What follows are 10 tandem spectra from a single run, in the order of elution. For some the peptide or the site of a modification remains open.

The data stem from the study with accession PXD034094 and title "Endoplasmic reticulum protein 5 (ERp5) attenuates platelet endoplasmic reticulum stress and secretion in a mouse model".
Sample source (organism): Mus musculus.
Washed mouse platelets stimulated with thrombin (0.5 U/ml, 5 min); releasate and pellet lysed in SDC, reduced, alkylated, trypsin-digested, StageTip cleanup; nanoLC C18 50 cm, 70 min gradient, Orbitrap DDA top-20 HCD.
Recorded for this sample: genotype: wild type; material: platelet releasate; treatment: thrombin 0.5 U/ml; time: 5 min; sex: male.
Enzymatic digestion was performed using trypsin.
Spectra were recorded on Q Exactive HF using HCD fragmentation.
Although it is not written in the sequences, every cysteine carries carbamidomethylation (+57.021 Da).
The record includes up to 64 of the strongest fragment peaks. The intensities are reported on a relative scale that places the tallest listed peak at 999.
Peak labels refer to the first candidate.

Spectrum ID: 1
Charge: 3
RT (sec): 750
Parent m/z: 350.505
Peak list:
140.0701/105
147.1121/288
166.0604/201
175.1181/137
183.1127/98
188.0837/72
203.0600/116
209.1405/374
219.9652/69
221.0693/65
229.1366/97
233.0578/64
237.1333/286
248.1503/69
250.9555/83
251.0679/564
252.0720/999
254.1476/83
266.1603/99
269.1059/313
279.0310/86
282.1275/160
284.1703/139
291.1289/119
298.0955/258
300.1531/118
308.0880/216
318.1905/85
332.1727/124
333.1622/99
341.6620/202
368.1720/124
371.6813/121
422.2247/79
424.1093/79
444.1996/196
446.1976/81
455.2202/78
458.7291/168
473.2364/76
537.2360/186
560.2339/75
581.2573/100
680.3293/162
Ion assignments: 269.1059 b2, 147.1121 y1, 444.1996 y3, 458.7291 y7++, 680.3293 y5, 284.1703 y2, 368.1720 b3, 291.1289 y4++, 581.2573 y4, 266.1603 y2-H2O
Candidates:
  MHVVHCHK picked at isotope +2, 99%

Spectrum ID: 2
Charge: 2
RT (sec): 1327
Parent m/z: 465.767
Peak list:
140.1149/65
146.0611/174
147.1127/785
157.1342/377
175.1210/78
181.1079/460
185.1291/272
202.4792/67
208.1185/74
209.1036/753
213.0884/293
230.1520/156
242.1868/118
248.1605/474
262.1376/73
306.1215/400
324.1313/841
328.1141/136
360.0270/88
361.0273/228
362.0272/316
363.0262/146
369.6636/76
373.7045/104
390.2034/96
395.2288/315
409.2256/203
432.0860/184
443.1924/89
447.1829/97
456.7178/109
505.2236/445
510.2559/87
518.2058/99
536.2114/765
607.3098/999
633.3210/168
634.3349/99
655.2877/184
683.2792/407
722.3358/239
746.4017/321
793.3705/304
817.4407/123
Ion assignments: 147.1127 y1, 505.2236 y4, 157.1342 a2, 746.4017 y6, 185.1291 b2, 409.2256 y7++, 633.3210 y5, 817.4407 y7, 373.7045 y6++, 390.2034 y3, 262.1376 y2
Candidates:
  LALKN[Deamidated]QDK, 65%
  LALKNQ[Deamidated]DK, 35%

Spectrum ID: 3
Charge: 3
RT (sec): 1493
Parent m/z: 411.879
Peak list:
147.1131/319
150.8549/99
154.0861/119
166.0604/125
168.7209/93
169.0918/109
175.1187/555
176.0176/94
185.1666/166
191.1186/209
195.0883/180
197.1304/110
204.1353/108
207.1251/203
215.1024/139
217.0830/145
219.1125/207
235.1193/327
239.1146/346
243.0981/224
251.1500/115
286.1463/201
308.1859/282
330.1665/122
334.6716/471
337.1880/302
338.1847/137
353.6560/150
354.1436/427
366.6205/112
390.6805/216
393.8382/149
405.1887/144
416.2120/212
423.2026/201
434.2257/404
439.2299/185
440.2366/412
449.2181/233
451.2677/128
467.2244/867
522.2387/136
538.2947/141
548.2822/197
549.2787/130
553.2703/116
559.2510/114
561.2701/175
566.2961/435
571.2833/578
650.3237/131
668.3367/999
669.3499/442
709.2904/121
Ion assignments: 668.3367 y6, 467.2244 b4, 571.2833 y5, 334.6716 y6++, 566.2961 b5, 354.1436 b3, 434.2257 y4, 239.1146 b2, 235.1193 internal PH, 147.1131 y1, 449.2181 b4-H2O, 416.2120 y4-H2O, 207.1251 internal PH-CO, 286.1463 y5++, 548.2822 b5-H2O, 439.2299 a4, 195.0883 internal HG, 217.0830 internal TN[Deamidated], 650.3237 y6-H2O, 330.1665 internal TN[Deamidated]L, 553.2703 y5-H2O, 197.1304 internal VP
Candidates:
  HTN[Deamidated]LVPHGTEK, 99%

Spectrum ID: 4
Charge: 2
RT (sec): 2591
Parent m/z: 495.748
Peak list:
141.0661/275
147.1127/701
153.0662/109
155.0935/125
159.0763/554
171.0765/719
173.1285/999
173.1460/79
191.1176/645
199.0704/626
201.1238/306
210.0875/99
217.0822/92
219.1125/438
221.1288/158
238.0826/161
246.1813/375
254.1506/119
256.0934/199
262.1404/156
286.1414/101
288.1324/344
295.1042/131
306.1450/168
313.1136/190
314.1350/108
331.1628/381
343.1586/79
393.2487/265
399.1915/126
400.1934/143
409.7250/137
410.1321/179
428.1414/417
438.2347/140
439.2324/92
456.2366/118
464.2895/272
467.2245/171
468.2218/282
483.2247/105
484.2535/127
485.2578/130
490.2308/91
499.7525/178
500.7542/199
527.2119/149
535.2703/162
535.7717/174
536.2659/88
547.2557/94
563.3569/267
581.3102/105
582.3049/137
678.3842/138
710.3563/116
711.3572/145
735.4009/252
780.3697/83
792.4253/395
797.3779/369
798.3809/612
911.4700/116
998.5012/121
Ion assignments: 171.0765 a2, 147.1127 y1, 199.0704 b2, 428.1414 b5, 792.4253 y8, 246.1813 y2, 464.2895 y4, 563.3569 y5, 393.2487 y3, 735.4009 y7, 256.0934 b3, 313.1136 b4, 410.1321 b5-H2O, 238.0826 b3-H2O, 527.2119 b6, 678.3842 y6, 295.1042 b4-H2O, 286.1414 internal DVA, 343.1586 internal GDVA
Candidates:
  [Delta:H(2)C(2)]-DGGGDVAFVK, 80%

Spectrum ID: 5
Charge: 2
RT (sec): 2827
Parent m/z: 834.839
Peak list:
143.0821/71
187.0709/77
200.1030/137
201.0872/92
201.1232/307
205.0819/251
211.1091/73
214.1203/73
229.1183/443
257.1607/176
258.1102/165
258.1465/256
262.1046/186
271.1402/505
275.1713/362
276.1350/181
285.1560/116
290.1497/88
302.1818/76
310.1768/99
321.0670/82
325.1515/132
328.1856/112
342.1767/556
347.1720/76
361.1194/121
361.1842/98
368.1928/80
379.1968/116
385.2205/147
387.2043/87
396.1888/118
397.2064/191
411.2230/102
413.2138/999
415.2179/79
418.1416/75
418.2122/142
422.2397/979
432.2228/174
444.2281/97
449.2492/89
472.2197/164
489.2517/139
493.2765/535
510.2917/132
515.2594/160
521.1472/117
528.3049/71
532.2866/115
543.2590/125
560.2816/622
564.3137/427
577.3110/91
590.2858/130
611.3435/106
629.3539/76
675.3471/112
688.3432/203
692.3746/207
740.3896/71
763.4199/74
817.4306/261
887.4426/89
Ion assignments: 229.1183 b2, 201.1232 a2, 205.0819 y2, 397.2064 b4-H2O, 262.1046 y3, 510.2917 b5-H2O, 328.1856 b3, 611.3435 b6-H2O, 310.1768 b3-H2O, 887.4426 b8, 415.2179 b4, 187.0709 y2-H2O, 629.3539 b6, 211.1091 b2-H2O, 528.3049 b5, 740.3896 b7-H2O
Candidates:
  EVVSLTEECCAEGAD, 99%

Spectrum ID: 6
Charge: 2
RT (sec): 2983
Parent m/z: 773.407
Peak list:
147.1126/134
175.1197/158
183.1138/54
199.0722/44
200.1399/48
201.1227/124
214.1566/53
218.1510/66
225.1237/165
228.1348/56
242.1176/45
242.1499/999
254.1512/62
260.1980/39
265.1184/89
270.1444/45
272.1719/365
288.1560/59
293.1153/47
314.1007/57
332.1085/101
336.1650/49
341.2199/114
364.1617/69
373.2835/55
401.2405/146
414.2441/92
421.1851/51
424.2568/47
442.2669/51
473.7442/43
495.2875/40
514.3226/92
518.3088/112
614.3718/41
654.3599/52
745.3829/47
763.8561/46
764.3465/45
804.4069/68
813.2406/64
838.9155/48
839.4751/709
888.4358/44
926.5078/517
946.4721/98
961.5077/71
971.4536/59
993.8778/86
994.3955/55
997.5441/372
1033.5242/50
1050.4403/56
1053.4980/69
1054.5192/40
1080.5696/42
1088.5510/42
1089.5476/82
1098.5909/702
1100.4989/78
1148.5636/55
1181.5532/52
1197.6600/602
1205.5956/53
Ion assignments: 242.1499 b2, 225.1237 b2-NH3, 175.1197 y1, 341.2199 b3, 946.4721 y8, 1205.5956 y11, 214.1566 a2, 442.2669 b4, 1033.5242 y9, 424.2568 b4-H2O, 473.7442 y8++, 495.2875 b5-H2O
Candidates:
  LQVTASP[Oxidation]QSLCGLR, 35%

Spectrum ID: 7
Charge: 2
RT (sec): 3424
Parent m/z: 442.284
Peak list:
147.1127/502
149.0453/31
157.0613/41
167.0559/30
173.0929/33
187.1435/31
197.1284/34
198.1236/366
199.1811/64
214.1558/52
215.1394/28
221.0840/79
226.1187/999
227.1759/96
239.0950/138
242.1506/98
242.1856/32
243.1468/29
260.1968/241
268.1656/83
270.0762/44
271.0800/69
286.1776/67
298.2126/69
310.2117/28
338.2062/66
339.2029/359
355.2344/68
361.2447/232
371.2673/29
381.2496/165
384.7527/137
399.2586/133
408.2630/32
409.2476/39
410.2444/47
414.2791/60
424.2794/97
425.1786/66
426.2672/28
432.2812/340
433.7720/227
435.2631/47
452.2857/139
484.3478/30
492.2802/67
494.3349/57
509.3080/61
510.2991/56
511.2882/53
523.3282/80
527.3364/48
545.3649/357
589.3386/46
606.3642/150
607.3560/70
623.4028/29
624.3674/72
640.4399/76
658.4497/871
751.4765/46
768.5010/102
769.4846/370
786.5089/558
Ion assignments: 226.1187 b2, 658.4497 y6, 786.5089 y7, 147.1127 y1, 769.4846 y7-NH3, 198.1236 a2, 339.2029 b3, 545.3649 y5, 432.2812 y4, 260.1968 y2, 361.2447 y3, 433.7720 parent-NH3++, 606.3642 b6-H2O, 452.2857 b4, 384.7527 y7-H2O++, 399.2586 internal LIAT, 768.5010 y7-H2O, 242.1506 internal QL, 227.1759 internal LI, 268.1656 internal IAT-H2O, 523.3282 b5, 640.4399 y6-H2O, 624.3674 b6, 298.2126 internal LIA, 355.2344 internal QLI, 286.1776 internal IAT, 199.1811 internal LI-CO, 214.1558 internal QL-CO, 435.2631 b4-NH3, 197.1284 internal TL-H2O, 173.0929 internal AT, 242.1856 y2-H2O, 187.1435 internal TL-CO, 215.1394 internal TL
Candidates:
  PQLIATLK, 99%

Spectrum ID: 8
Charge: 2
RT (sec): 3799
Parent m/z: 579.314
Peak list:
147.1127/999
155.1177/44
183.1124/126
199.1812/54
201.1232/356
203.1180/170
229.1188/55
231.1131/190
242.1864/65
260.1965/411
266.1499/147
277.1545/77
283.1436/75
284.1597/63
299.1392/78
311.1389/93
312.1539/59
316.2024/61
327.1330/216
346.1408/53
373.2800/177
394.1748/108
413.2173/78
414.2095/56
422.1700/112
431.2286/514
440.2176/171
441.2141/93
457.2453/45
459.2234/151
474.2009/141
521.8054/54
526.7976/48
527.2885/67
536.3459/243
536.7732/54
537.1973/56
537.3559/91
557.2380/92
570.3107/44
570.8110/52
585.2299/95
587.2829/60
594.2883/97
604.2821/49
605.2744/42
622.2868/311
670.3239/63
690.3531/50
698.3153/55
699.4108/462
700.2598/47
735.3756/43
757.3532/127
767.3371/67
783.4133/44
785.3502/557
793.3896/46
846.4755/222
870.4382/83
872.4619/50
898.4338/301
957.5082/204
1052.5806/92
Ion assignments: 147.1127 y1, 785.3502 b6, 431.2286 a4, 699.4108 y5, 260.1965 y2, 201.1232 a2, 622.2868 b5, 898.4338 b7, 536.3459 y4, 846.4755 y6, 327.1330 internal YY, 231.1131 internal T[Dehydrated]F, 373.2800 y3, 440.2176 internal YYL, 203.1180 internal T[Dehydrated]F-CO, 459.2234 b4, 474.2009 internal FYY, 757.3532 a6, 394.1748 internal T[Dehydrated]FY, 594.2883 a5, 311.1389 internal FY, 441.2141 b4-H2O, 557.2380 internal T[Dehydrated]FYY, 870.4382 a7, 299.1392 internal YY-CO, 277.1545 internal YL, 283.1436 internal FY-CO, 767.3371 b6-H2O, 242.1864 y2-H2O, 284.1597 a3, 587.2829 internal FYYL, 312.1539 b3, 229.1188 b2, 521.8054 y8++, 570.8110 parent-H2O++ M+1, 604.2821 b5-H2O, 570.3107 parent-H2O++
Candidates:
  DLT[Dehydrated]FYYLIK, 85%

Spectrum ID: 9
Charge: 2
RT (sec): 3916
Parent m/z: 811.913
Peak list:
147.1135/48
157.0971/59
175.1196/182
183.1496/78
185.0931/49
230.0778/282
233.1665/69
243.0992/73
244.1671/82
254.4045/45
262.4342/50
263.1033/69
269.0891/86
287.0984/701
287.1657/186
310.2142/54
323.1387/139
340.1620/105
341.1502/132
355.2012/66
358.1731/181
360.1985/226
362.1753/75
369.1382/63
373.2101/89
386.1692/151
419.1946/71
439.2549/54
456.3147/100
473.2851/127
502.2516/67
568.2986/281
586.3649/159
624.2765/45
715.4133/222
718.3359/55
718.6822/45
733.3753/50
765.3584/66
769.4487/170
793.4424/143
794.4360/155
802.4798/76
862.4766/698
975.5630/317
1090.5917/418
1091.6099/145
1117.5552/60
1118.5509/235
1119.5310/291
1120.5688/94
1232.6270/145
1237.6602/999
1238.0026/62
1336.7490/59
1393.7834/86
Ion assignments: 1237.6602 y11, 287.0984 b3, 862.4766 y8, 1090.5917 y10, 975.5630 y9, 230.0778 b2, 360.1985 y4, 715.4133 y7, 175.1196 y1, 358.1731 a4, 586.3649 y6, 386.1692 b4, 473.2851 y5, 269.0891 b3-H2O, 419.1946 internal GVFD, 263.1033 internal FD, 369.1382 b4-NH3, 157.0971 internal GV, 1336.7490 y12
Candidates:
  DNGVFDIFELIGGAR, 99%

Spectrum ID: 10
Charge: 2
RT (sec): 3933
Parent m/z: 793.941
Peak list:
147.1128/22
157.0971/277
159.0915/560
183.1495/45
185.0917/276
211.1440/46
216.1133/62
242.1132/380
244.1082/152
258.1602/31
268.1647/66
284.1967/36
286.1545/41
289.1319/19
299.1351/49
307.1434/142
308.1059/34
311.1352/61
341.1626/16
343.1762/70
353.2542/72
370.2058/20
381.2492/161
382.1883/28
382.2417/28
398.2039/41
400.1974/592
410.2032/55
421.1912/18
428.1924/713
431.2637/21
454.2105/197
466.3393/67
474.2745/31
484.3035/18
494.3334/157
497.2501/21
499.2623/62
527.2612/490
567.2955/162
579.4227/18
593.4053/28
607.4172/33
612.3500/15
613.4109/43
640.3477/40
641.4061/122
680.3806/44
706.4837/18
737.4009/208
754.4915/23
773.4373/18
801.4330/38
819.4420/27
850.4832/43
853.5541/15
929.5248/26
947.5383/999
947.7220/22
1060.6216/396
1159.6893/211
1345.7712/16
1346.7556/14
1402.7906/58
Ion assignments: 947.5383 y8, 428.1924 b4, 400.1974 a4, 159.0915 imm W, 527.2612 b5, 1060.6216 y9, 242.1132 b3, 157.0971 a2, 185.0917 b2, 1159.6893 y10, 737.4009 b7, 454.2105 y3, 567.2955 y4, 381.2492 internal IPIG, 494.3334 internal PIGLL, 244.1082 internal GW, 307.1434 y2, 641.4061 internal PIGLLF, 343.1762 internal GWV, 268.1647 internal PIG, 499.2623 a5, 216.1133 internal GW-CO, 1402.7906 y12, 211.1440 internal IP, 183.1495 internal IP-CO, 680.3806 y5, 850.4832 b8, 286.1545 internal WV, 640.3477 b6, 284.1967 internal IGL, 308.1059 internal FC, 258.1602 internal WV-CO, 474.2745 y8++, 147.1128 y1, 431.2637 internal GLLF, 289.1319 y2-H2O, 421.1912 internal LFC, 1345.7712 y11, 612.3500 a6
Candidates:
  [Delta:H(2)C(2)]-SAGWVIPIGLLFCK, 90%